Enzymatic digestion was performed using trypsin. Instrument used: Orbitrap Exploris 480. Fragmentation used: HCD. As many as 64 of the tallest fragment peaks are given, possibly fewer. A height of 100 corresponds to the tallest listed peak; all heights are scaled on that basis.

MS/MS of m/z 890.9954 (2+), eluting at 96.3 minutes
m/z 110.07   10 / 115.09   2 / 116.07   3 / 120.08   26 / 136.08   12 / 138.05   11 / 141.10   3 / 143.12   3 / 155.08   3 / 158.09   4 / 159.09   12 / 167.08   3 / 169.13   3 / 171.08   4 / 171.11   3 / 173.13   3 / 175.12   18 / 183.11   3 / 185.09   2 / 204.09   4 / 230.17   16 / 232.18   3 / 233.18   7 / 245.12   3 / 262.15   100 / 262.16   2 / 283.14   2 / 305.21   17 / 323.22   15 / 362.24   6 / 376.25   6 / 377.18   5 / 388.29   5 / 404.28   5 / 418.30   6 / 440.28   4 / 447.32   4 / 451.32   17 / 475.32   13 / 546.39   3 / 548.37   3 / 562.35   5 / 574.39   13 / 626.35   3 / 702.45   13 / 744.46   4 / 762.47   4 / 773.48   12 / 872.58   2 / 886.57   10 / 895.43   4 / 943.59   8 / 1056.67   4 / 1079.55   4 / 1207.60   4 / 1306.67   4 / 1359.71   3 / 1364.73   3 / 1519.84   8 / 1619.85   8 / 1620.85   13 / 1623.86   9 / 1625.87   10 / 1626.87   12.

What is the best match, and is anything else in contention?
[+304.2071]-GLVQALGLSNFN[+0.9840]SR
Assignment confidence: almost certain

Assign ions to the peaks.
- 262.15: y2
- 120.08: F immonium
- 175.12: y1
- 305.21: tag ion
- 475.32: b2
- 702.45: b4
- 574.39: b3
- 773.48: b5
- 886.57: b6
- 1519.84: b12
- 943.59: b7
- 362.24: b1
- 377.18: y3
- 1306.67: y12
- 895.43: y8
- 1056.67: b8
- 1207.60: y11
- 1079.55: y10
- 158.09: y1-NH3
- 447.32: a2
- 546.39: a3
- 143.12: int. LG-CO
- 245.12: y2-NH3
- 171.11: int. LG

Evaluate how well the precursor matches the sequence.
Theory gives m/z 890.9975; the error is then -2.3 ppm.

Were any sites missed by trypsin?
No, none.

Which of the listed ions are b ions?
b1, b2, b3, b4, b5, b6, b7, b8 and b12.